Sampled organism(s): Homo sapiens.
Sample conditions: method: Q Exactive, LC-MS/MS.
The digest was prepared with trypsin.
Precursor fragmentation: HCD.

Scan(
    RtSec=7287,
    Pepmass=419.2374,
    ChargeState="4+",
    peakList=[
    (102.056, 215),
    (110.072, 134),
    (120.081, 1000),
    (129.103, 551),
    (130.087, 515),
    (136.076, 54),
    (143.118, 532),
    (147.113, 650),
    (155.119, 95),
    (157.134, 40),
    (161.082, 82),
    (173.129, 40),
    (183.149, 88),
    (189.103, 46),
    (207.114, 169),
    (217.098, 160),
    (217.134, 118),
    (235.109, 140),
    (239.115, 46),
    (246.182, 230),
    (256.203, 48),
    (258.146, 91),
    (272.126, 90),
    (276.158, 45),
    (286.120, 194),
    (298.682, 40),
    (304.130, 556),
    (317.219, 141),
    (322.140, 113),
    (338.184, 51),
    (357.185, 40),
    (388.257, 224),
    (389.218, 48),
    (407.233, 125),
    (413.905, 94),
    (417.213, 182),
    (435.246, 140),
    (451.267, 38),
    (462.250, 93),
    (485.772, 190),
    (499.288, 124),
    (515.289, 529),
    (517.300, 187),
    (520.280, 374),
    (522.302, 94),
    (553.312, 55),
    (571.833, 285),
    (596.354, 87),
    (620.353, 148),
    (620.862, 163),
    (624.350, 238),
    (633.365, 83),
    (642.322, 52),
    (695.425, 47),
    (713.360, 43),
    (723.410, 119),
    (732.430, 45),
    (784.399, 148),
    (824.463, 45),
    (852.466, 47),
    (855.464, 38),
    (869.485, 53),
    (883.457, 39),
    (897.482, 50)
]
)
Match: FSSLPLGREAVEAAVK
ID confidence: very high
Modified residues: none
Formula: C75H124N20O23
Precursor mass error: +3.4 ppm
Cleavages seen: 10 of 15
Organism: Homo sapiens
Precursor neutral mass: 1672.920 Da
Order not fixed by the main ion series: F1-S2, G7-V11
Peaks accounted for: 102.056: E immonium, 120.081: F immonium, 129.103: y1-H2O, 130.087: y1-NH3, 147.113: y1, 207.114: a2, 217.098: b2-H2O, 235.109: b2, 246.182: y2, 272.126: int EAA, 304.130: b3-H2O, 317.219: y3, 322.140: b3, 388.257: y4, 413.905: y12+++, 417.213: b4-H2O, 499.288: y5-H2O, 515.289: y10++, 517.300: y5, 553.312: int PLGRE, 571.833: y11++, 620.353: y12++, 624.350: int PLGREA